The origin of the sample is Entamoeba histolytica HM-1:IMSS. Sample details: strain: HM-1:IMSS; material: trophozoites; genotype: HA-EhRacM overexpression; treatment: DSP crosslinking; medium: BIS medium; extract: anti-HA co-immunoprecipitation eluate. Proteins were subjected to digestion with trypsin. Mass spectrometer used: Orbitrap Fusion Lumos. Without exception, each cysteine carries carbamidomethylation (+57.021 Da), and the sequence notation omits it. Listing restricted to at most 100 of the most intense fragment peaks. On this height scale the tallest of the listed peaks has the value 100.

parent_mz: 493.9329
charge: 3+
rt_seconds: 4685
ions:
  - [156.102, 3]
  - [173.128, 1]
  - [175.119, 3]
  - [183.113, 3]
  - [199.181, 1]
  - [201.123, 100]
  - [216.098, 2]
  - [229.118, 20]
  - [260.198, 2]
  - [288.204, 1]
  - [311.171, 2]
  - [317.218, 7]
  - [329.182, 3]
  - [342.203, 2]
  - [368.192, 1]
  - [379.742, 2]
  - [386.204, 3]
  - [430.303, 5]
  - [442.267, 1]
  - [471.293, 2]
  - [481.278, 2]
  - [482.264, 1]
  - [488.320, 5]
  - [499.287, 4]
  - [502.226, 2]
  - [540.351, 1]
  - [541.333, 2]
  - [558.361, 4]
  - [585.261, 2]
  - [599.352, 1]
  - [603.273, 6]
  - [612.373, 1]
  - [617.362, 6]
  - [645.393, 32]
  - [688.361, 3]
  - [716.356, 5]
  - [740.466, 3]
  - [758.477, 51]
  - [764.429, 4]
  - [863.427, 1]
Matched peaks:
175.119: y1 +R
288.204: y2 +L
488.320: y4 +SL
617.362: y5 +E
764.429: y6 +F
502.226: b4
603.273: b5 +T
716.356: b6 +L
863.427: b7 +F
471.293: y4-NH3
599.352: y5-H2O
585.261: b5-H2O
688.361: a6
Rank 1: DRTETLFESLLR
Estimated confidence: fairly high, 90%
Formula: C64H106N18O22; Theoretical neutral mass: 1478.7729 Da; Precursor error: +2.7 ppm; Backbone bonds with an ion: 7 of 11; Protein: Rho guanine nucleotide exchange factor, putative (EHI_099690, C4M6H2); Taxon: Entamoeba histolytica; Measured neutral mass: 1478.777 Da; Order not fixed by the main ion series: D1-E4, S9-L10